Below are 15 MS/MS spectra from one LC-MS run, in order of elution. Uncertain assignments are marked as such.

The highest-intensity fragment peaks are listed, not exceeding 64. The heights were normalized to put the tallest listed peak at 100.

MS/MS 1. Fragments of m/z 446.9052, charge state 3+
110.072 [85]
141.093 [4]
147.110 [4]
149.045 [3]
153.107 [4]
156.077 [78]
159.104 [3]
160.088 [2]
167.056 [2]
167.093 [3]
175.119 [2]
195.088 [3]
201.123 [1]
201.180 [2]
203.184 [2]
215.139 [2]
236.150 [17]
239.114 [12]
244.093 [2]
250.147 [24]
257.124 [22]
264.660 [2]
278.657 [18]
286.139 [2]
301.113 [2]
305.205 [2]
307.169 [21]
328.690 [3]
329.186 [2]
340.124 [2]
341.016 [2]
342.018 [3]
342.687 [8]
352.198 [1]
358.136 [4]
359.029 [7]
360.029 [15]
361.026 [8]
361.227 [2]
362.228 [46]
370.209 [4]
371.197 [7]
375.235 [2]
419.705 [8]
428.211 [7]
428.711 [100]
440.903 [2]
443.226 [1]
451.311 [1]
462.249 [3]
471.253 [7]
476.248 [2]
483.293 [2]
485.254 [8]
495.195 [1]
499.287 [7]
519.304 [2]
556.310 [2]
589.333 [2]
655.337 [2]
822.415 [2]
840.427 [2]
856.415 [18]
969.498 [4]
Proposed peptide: (itraq8)-GHGGAGDILTH (prob. 0.99)
Error: -4.2 ppm | Precursor neutral mass: 1337.694 Da
Explained peaks:
110.072  immonium H
156.077  y1+
167.093  internal HG-CO
195.088  internal HG
215.139  internal LT
239.114  y2-H2O+
244.093  internal AGD
250.147  b2++
257.124  y2+
278.657  b3++
286.139  internal GDI
301.113  internal GAGD
307.169  b4++
342.687  b5++
352.198  y3-H2O+
362.228  b1+
370.209  y3+
371.197  b6++
419.705  b7-H2O++
428.711  b7++
440.903  p-H2O+++
476.248  b8-H2O++
483.293  y4+
485.254  b8++
499.287  b2+
556.310  b3+
655.337  y6+
822.415  y9-H2O+
840.427  y9+
856.415  b7+
969.498  b8+

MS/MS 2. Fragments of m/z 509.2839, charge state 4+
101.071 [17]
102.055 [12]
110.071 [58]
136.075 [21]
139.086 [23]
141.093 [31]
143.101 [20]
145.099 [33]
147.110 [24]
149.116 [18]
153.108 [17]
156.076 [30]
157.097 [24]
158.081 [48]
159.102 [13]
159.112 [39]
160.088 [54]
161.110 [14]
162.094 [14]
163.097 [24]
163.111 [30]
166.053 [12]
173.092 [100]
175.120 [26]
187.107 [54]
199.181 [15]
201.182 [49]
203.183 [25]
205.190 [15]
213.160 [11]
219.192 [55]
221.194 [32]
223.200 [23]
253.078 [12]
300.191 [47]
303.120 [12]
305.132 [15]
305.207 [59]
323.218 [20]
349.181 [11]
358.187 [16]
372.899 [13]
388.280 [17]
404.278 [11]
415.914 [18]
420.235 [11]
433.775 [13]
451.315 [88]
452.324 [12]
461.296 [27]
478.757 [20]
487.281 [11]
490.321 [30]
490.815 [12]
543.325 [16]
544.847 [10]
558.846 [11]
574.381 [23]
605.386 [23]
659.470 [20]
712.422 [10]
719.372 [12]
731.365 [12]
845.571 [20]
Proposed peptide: none found
Precursor neutral mass: 2033.106 Da

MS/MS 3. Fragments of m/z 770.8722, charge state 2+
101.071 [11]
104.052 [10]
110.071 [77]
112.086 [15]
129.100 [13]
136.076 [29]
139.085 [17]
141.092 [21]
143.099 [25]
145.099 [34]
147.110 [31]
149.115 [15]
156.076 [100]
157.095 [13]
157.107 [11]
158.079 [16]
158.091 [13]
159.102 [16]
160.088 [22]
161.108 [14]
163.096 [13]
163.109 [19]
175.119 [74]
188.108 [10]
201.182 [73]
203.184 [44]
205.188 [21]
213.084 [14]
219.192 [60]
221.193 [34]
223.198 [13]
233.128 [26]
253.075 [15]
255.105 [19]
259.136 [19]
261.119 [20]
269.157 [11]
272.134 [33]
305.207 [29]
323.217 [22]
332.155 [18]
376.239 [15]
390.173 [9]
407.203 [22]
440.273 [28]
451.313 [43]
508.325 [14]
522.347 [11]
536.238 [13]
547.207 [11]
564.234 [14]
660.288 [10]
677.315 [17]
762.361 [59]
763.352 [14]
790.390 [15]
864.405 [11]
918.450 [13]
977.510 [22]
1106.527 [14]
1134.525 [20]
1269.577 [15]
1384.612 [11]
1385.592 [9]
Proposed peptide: RDYELLQSEMTR (prob. 0.99)
Error: -3.4 ppm | Precursor neutral mass: 1539.730 Da
Explained peaks:
101.071  immonium Q
104.052  immonium M
112.086  immonium R-NH3
136.076  immonium Y
157.107  y1-H2O+
158.091  y1-NH3+
175.119  y1+
255.105  b2-NH3+
259.136  y2-NH3+
272.134  b2+
390.173  y3-NH3+
407.203  y3+
536.238  y4+
547.207  b4-NH3+
564.234  b4+
660.288  b5-NH3+
677.315  b5+
762.361  p-NH3++
790.390  b6+
864.405  y7+
918.450  b7+
977.510  y8+
1106.527  y9+
1134.525  b9+
1269.577  y10+
1384.612  y11+

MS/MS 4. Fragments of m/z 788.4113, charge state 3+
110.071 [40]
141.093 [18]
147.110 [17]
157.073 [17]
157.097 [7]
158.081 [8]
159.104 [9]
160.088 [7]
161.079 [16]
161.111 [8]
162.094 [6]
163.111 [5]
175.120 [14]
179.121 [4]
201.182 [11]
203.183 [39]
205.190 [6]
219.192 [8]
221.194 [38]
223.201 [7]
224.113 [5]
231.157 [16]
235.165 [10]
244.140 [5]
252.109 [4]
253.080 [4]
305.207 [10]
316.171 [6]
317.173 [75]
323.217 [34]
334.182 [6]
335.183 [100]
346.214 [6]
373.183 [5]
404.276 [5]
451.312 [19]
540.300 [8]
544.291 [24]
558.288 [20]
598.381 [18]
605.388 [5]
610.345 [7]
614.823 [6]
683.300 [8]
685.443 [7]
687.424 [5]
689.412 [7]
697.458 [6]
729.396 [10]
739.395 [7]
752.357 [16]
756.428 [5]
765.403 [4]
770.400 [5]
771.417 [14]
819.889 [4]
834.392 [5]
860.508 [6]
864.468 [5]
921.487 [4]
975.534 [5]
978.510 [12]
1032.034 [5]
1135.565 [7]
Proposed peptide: (itraq8)-TSGNTVGGHLC(cam)DYVFK(itraq8) (prob. 0.99)
Error: -3.4 ppm | Precursor neutral mass: 2362.212 Da
Explained peaks:
110.071  immonium H
252.109  internal GGH
451.312  y1+
558.288  b9++
598.381  y2+
614.823  b10++
697.458  y3+
752.357  b12++
765.403  b5+
860.508  y4+
864.468  b6+
921.487  b7+
975.534  y5+
978.510  b8+
1135.565  y6+

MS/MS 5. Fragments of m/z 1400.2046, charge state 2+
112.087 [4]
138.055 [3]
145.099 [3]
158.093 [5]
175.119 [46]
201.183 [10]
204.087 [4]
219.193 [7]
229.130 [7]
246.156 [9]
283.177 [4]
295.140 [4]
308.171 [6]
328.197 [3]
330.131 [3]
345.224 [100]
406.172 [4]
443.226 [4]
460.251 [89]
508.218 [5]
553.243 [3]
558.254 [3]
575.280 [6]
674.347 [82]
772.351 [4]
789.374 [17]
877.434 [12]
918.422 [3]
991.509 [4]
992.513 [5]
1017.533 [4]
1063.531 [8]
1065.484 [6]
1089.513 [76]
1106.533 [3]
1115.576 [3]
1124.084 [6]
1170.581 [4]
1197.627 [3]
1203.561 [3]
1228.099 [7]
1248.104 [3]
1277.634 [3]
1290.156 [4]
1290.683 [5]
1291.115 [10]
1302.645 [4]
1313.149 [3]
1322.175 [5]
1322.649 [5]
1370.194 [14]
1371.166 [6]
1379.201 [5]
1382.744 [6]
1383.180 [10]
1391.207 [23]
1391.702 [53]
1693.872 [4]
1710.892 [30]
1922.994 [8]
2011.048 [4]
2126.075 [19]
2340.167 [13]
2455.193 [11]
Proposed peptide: YGGQFPARPDNVK(itraq8)FEDVDDVAR (prob. 0.99)
Error: +0.6 ppm | Precursor neutral mass: 2798.395 Da
Explained peaks:
112.087  immonium R-NH3
158.093  y1-NH3+
175.119  y1+
229.130  y2-NH3+
246.156  y2+
328.197  y3-NH3+
330.131  internal DVD
345.224  y3+
406.172  b4+
443.226  y4-NH3+
460.251  y4+
553.243  b5+
558.254  y5-NH3+
575.280  y5+
674.347  y6+
772.351  y7-NH3+
789.374  y7+
877.434  b8+
918.422  y8+
1063.531  b16++
1065.484  y9+
1089.513  b10+
1115.576  y17-NH3++
1124.084  y17++
1170.581  b18++
1197.627  y18++
1203.561  b11+
1228.099  b19++
1277.634  b20++
1290.156  y20++
1313.149  b21++
1391.207  p-H2O++
1391.702  p-NH3++
1693.872  y12-NH3+
1710.892  y12+
1922.994  y14+
2011.048  b15+
2126.075  b16+
2340.167  b18+
2455.193  b19+

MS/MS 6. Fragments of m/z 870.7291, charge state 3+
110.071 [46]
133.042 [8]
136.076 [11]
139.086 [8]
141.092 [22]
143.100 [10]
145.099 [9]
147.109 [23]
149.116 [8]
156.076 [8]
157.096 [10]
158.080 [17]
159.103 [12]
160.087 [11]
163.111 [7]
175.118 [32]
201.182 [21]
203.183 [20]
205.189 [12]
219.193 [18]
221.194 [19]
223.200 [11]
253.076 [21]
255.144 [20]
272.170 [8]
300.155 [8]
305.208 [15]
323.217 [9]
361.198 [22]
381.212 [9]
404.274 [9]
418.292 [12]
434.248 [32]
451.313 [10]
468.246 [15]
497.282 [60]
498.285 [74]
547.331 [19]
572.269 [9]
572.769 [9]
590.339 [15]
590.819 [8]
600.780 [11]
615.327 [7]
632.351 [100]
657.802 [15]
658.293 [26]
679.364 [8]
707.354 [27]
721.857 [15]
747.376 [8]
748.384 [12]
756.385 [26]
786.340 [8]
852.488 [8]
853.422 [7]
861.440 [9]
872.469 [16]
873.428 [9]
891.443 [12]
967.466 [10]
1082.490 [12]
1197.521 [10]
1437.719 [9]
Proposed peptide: (itraq8)-ELC(cam)PSHDGNVN(deam)N(deam)YGDPFNVR (prob. 0.85); or (itraq8)-ELC(cam)PSHDGN(deam)VNN(deam)YGDPFNVR (prob. 0.10)
Error: -4.0 ppm | Precursor neutral mass: 2609.165 Da
Explained peaks (best match):
110.071  immonium H
133.042  immonium C(cam)
136.076  immonium Y
175.118  y1+
434.248  b1+
547.331  b2+
572.269  b7++
572.769  b7++ isotope
600.780  b8++
615.327  y5-NH3+
632.351  y5+
657.802  b9++
679.364  a3+
747.376  y6+
873.428  b5-H2O+
891.443  b5+
967.466  y8+
1082.490  y9+
1197.521  y10+

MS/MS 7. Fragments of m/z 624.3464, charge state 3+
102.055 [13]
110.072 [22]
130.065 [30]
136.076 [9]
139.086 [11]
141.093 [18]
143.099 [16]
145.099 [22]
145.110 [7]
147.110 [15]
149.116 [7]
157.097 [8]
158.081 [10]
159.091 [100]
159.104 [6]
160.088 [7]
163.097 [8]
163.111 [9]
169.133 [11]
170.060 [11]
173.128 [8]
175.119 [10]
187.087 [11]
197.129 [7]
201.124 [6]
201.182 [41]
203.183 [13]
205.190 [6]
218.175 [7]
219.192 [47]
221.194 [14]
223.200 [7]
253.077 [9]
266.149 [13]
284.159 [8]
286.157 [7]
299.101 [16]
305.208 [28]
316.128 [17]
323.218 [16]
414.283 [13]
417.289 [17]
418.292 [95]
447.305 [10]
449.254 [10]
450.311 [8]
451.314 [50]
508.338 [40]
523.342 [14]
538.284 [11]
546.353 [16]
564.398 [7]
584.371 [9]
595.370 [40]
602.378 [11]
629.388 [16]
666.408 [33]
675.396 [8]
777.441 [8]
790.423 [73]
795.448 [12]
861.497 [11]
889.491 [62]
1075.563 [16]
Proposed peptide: (itraq8)-LQEDVWEASGK(itraq8) as its M+1 isotope (prob. 0.99)
Precursor neutral mass: 1870.017 Da (M+1 peak)
Explained peaks:
102.055  immonium E
159.091  immonium W
286.157  internal VW
316.128  internal WE
418.292  b1+
451.314  y1+
508.338  y2+
546.353  b2+
595.370  y3+
666.408  y4+
675.396  b3+
777.441  y5-H2O+
790.423  b4+
795.448  y5+
861.497  a5+
889.491  b5+
1075.563  b6+

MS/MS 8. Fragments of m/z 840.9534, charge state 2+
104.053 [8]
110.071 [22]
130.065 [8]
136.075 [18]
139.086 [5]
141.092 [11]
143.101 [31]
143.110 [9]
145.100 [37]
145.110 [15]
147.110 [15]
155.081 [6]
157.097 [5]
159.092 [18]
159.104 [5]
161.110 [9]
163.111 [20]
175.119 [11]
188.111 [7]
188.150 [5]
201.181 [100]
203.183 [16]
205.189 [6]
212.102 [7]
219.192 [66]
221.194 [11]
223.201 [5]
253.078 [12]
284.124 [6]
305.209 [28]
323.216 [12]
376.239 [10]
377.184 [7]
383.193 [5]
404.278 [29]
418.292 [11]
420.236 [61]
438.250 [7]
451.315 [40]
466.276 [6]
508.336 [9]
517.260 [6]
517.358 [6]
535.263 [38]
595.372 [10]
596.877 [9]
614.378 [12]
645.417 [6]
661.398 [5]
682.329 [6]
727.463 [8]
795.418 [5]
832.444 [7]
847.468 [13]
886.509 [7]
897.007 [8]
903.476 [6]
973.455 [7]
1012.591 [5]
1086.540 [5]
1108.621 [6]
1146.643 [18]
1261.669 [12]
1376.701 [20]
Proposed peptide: (itraq8)-N(deam)N(deam)FLSGFSGK(itraq8) (prob. 0.99)
Error: -3.4 ppm | Precursor neutral mass: 1679.892 Da
Explained peaks:
420.236  b1+
451.315  y1+
508.336  y2+
517.260  b2-H2O+
535.263  b2+
595.372  y3+
682.329  b3+
795.418  b4+
832.444  p-NH3++
886.509  y6+
1086.540  b7+
1146.643  y8+
1261.669  y9+

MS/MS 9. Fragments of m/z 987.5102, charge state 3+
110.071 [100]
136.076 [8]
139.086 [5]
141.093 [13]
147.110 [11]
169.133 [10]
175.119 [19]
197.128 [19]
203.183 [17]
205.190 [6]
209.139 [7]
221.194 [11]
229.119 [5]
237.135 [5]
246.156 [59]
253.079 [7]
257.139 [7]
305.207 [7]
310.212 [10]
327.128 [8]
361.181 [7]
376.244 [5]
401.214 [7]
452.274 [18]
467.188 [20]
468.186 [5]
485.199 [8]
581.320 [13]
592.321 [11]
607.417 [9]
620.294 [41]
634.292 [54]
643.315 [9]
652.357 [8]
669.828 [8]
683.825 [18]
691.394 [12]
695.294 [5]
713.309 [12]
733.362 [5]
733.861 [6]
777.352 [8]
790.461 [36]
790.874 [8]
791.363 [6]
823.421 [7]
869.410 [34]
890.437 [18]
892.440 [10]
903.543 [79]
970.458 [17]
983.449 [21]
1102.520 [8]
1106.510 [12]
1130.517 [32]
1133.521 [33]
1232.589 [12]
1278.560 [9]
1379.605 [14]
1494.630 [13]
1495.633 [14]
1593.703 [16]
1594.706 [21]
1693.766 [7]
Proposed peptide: (itraq8)-ATDVVIPNN(deam)GTVELVYTPEGGQPER (prob. 0.70); or (itraq8)-ATDVVIPNNGTVELVYTPEGGQPER as its M+1 isotope (prob. 0.10); or (itraq8)-ATDVVIPN(deam)NGTVELVYTPEGGQPER (prob. 0.10)
Precursor neutral mass: 2959.509 Da
Explained peaks (best match):
136.076  immonium Y
175.119  y1+
310.212  internal VIP
327.128  internal PNN(deam)
401.214  y3+
485.199  internal PNN(deam)GT
592.321  b3+
643.315  y6+
691.394  b4+
790.461  b5+
869.410  y8+
903.543  b6+
970.458  y9+
1133.521  y10+
1232.589  y11+

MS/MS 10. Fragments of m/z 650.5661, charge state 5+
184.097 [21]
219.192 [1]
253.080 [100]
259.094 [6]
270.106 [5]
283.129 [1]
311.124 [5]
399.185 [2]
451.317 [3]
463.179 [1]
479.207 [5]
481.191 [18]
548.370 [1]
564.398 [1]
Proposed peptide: TDDNVVAREEEAIK(itraq8)LDGLNVAQIK(itraq8) (prob. 0.60)
Precursor neutral mass: 3247.794 Da
Explained peaks:
451.317  y1+
564.398  y2+

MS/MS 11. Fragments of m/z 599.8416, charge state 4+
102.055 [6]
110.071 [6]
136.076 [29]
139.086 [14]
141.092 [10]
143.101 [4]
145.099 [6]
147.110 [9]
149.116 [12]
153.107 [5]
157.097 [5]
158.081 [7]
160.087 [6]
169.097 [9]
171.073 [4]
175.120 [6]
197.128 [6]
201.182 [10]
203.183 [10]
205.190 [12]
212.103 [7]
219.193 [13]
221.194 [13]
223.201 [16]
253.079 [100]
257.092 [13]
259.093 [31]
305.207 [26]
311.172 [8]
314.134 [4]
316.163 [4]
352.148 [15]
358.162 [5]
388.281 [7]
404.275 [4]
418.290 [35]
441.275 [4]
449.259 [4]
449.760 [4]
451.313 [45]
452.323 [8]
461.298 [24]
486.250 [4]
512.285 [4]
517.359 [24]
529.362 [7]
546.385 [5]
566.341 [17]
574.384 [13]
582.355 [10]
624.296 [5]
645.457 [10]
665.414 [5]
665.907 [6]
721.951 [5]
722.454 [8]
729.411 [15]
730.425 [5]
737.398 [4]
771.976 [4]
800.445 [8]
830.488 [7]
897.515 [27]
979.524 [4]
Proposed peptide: (itraq8)-IVPTDPNVILTEAYDK(itraq8) (prob. 0.90)
Error: -3.6 ppm | Precursor neutral mass: 2395.337 Da
Explained peaks:
102.055  immonium E
136.076  immonium Y
311.172  internal PNV
314.134  internal PTD
418.290  b1+
451.313  y1+
517.359  b2+
566.341  y2+
624.296  internal PTDPNV
729.411  y3+
800.445  y4+
830.488  b5+

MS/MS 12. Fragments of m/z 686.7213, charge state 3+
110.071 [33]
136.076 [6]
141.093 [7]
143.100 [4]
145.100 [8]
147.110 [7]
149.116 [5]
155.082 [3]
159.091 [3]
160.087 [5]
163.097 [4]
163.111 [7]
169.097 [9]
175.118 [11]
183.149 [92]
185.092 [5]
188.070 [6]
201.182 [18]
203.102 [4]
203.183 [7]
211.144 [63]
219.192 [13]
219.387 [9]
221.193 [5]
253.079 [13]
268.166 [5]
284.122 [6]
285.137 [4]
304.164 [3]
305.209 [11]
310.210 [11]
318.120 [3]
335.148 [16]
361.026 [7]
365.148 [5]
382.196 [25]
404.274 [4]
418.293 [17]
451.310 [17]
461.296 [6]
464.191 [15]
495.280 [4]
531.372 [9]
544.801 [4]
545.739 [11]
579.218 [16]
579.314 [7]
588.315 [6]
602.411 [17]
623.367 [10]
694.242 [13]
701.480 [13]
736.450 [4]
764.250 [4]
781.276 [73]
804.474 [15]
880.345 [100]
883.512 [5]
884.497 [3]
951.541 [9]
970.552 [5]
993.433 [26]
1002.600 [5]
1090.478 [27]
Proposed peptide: (itraq8)-IGTLDFHSFLGDK(itraq8) (prob. 0.90)
Error: +0.7 ppm | Precursor neutral mass: 2057.142 Da
Explained peaks:
110.071  immonium H
305.209  tag ion
418.293  b1+
451.310  y1+
544.801  b7++
579.314  b8-H2O++
588.315  b8++
623.367  y3+
736.450  y4+
804.474  b5+
883.512  y5+
951.541  b6+
970.552  y6+

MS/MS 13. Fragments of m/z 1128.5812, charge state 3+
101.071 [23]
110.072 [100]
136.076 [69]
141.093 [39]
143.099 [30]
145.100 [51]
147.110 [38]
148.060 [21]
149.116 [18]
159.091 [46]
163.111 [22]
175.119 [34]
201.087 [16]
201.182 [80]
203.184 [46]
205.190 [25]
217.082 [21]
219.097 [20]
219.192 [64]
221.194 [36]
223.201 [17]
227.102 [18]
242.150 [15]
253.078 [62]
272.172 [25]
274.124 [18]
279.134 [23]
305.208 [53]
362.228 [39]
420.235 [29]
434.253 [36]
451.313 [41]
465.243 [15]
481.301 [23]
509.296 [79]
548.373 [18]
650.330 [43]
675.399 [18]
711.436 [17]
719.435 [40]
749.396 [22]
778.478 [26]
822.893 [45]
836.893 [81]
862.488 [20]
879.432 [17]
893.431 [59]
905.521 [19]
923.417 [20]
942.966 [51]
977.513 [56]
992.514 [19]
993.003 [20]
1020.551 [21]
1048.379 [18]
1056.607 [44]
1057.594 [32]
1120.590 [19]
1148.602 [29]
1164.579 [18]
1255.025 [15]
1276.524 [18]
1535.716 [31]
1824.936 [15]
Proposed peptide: (itraq8)-TEDVLDWEQDHLVVESQPTFK(itraq8)PY (prob. 0.99)
Error: +1.0 ppm | Precursor neutral mass: 3382.722 Da
Explained peaks:
101.071  immonium Q
110.072  immonium H
136.076  immonium Y
159.091  immonium W
279.134  y2+
465.243  internal DHLV
650.330  b3+
711.436  y3+
749.396  b4+
778.478  internal PTFK(itraq8)
836.893  b11++
862.488  b5+
893.431  b12++
942.966  b13++
977.513  b6+
992.514  b14++
1056.607  y6+
1164.579  b17++
1535.716  b10+

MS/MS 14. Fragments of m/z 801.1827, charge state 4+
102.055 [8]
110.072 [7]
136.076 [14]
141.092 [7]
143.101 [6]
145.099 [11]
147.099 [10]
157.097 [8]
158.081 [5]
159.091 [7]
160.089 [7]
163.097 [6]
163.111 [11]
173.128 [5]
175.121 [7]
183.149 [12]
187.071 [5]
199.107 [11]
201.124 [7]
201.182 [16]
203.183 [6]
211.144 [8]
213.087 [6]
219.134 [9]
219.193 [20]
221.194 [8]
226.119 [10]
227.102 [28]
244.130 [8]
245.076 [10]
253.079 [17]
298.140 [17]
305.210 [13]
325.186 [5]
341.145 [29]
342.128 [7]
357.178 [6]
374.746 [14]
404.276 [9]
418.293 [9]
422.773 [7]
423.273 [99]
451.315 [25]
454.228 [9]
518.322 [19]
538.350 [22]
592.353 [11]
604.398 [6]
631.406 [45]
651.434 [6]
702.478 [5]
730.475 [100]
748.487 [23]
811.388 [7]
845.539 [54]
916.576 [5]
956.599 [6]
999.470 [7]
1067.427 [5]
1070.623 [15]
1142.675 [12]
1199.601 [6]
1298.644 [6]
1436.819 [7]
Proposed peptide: (itraq8)-GGVLVPENIAGEDEIFDPEAPPISK(itraq8) (prob. 0.90)
Error: -1.5 ppm | Precursor neutral mass: 3200.702 Da
Explained peaks:
102.055  immonium E
157.097  internal GV
173.128  internal IS-CO
183.149  internal PI-CO
187.071  internal GE
199.107  internal PE-CO
201.124  internal IS
211.144  internal PI
213.087  internal DP
227.102  internal PE
245.076  internal ED
298.140  internal PEA
305.210  tag ion
341.145  internal PEN
342.128  internal DPE
357.178  internal ENI
374.746  y4++
423.273  y5++
451.315  y1+
454.228  internal PENI
518.322  b3+
538.350  y2+
631.406  b4+
651.434  y3+
702.478  a5+
730.475  b5+
748.487  y4+
845.539  y5+
916.576  y6+
1070.623  b8+
1142.675  y8+

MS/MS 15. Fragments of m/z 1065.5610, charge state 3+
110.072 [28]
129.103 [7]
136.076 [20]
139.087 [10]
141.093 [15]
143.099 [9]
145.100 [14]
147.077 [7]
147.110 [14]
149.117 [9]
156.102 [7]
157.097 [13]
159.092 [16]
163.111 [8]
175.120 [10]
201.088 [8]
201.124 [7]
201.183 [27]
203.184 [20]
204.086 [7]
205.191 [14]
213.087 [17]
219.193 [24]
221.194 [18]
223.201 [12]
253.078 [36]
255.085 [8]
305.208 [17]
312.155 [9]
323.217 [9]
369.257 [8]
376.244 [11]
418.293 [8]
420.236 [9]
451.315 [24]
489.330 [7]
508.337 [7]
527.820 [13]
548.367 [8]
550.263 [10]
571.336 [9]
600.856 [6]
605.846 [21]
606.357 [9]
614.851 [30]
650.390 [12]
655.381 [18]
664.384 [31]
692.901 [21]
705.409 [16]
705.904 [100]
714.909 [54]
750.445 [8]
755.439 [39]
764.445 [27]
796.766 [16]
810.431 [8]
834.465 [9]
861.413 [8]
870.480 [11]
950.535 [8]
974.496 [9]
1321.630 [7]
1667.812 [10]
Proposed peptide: (itraq8)-K(itraq8)STESSVTVPDVPSIHDLFAEAEAG (prob. 0.85)
Error: +0.2 ppm | Precursor neutral mass: 3193.661 Da
Explained peaks:
110.072  immonium H
147.077  y2+
201.088  internal AE
201.124  internal VT
213.087  internal PD
312.155  internal VPD
369.257  b1++
527.820  b4++
550.263  internal PSIHD
571.336  b5++
605.846  b6-H2O++
614.851  b6++
655.381  b7-H2O++
664.384  b7++
705.904  b8-H2O++
714.909  b8++
755.439  b9-H2O++
764.445  b9++
870.480  b11++

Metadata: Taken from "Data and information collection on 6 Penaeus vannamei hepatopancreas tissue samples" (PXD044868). The sample material stems from Penaeus vannamei. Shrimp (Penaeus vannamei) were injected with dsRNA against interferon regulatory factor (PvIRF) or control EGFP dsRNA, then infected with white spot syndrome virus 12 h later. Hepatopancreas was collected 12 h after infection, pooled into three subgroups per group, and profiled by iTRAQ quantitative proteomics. Recorded for this sample: material: hepatopancreas; treatment: white spot syndrome virus infection; time: 12 h post infection. Protease used: trypsin. These spectra were measured on Q Exactive HF.